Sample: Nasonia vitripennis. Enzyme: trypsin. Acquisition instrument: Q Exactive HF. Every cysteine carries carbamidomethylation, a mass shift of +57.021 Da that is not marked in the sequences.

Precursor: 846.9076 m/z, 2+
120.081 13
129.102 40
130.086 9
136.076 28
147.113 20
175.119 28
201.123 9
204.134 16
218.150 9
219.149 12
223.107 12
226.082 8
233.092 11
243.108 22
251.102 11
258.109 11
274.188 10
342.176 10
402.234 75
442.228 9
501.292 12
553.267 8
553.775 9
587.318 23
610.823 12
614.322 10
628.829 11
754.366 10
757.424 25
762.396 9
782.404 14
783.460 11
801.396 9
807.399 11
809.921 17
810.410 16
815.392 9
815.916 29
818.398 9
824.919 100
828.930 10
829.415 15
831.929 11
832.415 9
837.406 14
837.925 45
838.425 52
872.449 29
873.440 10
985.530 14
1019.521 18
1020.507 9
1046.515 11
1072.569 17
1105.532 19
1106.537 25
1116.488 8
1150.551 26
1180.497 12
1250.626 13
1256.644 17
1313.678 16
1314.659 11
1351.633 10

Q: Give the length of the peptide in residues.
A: Residue count: 17.

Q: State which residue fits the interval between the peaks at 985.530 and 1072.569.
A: The distance between the peaks is 87.039, which fits the residue mass of serine (S), 87.032.

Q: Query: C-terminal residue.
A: Lysine (K).

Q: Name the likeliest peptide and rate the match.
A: {"YSEGPSSLDGLGQPTGK": "secure, 99%"}

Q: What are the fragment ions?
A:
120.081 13 ?
129.102 40 y1-H2O
130.086 9 y1-NH3
136.076 28 imm. Y
147.113 20 y1
175.119 28 ?
201.123 9 ?
204.134 16 y2
218.150 9 ?
219.149 12 ?
223.107 12 a2
226.082 8 ?
233.092 11 b2-H2O
243.108 22 ?
251.102 11 b2
258.109 11 ?
274.188 10 ?
342.176 10 ?
402.234 75 y4
442.228 9 ?
501.292 12 ?
553.267 8 ?
553.775 9 ?
587.318 23 y6
610.823 12 ?
614.322 10 ?
628.829 11 y13^2
754.366 10 ?
757.424 25 y8
762.396 9 ?
782.404 14 ?
783.460 11 ?
801.396 9 ?
807.399 11 ?
809.921 17 ?
810.410 16 ?
815.392 9 ?
815.916 29 ?
818.398 9 ?
824.919 100 ?
828.930 10 ?
829.415 15 ?
831.929 11 ?
832.415 9 ?
837.406 14 ?
837.925 45 ?
838.425 52 ?
872.449 29 y9
873.440 10 ?
985.530 14 y10
1019.521 18 ?
1020.507 9 ?
1046.515 11 ?
1072.569 17 y11
1105.532 19 ?
1106.537 25 ?
1116.488 8 ?
1150.551 26 ?
1180.497 12 ?
1250.626 13 ?
1256.644 17 y13
1313.678 16 y14
1314.659 11 ?
1351.633 10 ?

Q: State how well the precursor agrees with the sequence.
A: Since the calculated m/z is 846.9074, the error works out to +0.2 ppm.

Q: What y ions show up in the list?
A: y1, y2, y4, y6, y8, y9, y10, y11, y13 and y14.

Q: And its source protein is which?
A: C2H2-type domain-containing protein (A0A7M7IMT7), residues 354 to 370; number of other genes with the same peptide: 2.

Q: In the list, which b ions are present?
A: b2.